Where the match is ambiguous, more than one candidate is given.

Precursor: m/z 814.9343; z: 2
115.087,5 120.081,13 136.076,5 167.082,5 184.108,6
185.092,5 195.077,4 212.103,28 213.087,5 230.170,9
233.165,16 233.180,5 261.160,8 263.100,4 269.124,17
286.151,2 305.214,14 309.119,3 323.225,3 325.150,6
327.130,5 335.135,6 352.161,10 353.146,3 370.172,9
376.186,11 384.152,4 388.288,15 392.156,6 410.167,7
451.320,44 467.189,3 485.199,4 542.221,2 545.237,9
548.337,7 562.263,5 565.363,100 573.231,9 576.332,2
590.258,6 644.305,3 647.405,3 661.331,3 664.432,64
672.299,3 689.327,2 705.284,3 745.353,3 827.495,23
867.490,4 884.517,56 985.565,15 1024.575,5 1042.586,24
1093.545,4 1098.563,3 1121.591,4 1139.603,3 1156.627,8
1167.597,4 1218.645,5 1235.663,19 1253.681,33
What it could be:
1) LFDPNGTGYVNK(+304.21) - almost certain
Chemical formula: C68[13C]7H114N16[15N]2O22; Calculated monoisotopic mass: 1627.8531 Da; Share of listed intensity explained: 79%; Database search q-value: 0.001; Protein match: Myosin regulatory light chain 2, atrial isoform (MYL7, A0A9F2N141); Protein's organism: Python bivittatus; Precursor neutral mass: 1627.854 Da; Stretches of unproven order: L1-F2
Assigned peaks: y2 (565.363), y3 (664.432), y5 (884.517), y1 (451.320), y9 (1253.681), internal PN (212.103), y7 (1042.586), y4 (827.495), y9-H2O (1235.663), internal PNG (269.124), a2 (233.165), y6 (985.565), intact tag (305.214), imm(F) (120.081), b3 (376.186), internal PNGT (370.172), y8 (1156.627), b2 (261.160), y2-NH3 (548.337), internal PN-CO (184.108), internal PNGTGY (590.258), imm(Y) (136.076), internal DP-CO (185.092), internal DPN (327.130), y7-H2O (1024.575), internal DP (213.087), internal DPNG (384.152), y5-NH3 (867.490), internal FD (263.100), y3-NH3 (647.405), y8-NH3 (1139.603), b6 (644.305), b7 (745.353)

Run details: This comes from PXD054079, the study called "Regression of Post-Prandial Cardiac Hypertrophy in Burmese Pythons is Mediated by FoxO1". The biological material was derived from Python bivittatus. Protease for the digest: trypsin. Tandem mass spectra were obtained on Q Exactive HF-X. Note that fragments of known charge are reported as if singly charged.